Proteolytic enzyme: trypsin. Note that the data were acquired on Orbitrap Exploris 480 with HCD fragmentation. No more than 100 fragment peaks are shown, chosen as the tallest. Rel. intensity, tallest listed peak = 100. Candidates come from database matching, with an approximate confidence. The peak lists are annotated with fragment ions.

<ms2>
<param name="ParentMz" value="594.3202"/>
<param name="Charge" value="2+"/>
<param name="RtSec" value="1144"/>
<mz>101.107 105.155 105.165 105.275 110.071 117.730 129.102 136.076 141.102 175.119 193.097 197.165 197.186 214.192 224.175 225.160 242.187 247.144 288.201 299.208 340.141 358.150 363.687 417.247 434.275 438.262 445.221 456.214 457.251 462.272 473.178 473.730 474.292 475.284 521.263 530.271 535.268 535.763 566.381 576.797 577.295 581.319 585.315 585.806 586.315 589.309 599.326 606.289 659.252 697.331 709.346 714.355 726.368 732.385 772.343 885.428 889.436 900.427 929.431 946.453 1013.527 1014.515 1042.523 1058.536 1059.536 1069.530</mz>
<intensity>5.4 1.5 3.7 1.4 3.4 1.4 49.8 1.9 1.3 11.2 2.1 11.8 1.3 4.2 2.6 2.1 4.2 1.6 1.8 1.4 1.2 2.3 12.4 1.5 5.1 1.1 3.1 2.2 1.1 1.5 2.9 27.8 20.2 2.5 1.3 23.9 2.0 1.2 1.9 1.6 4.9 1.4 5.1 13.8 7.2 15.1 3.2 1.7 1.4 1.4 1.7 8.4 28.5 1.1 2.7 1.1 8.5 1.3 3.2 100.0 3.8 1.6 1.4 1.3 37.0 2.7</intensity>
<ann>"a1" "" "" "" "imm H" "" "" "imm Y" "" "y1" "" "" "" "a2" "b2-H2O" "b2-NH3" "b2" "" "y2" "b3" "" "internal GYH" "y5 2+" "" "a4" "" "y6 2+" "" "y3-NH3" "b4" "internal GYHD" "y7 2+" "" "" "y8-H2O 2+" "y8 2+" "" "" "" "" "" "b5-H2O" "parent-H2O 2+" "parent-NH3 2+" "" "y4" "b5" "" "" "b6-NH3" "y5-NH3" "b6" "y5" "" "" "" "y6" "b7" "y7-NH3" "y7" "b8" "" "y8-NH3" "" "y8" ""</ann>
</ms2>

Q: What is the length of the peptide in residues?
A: 9 residues in total.

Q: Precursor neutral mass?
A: Multiplying (m/z − 1.00728) by 2 gives a neutral mass of 1186.626 Da.

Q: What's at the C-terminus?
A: R (arginine).

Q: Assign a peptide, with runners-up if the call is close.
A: KIGYHDWIR (99%)

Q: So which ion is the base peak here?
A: m/z 946.453 is y7: the last 7 residues (GYHDWIR), charge 1+.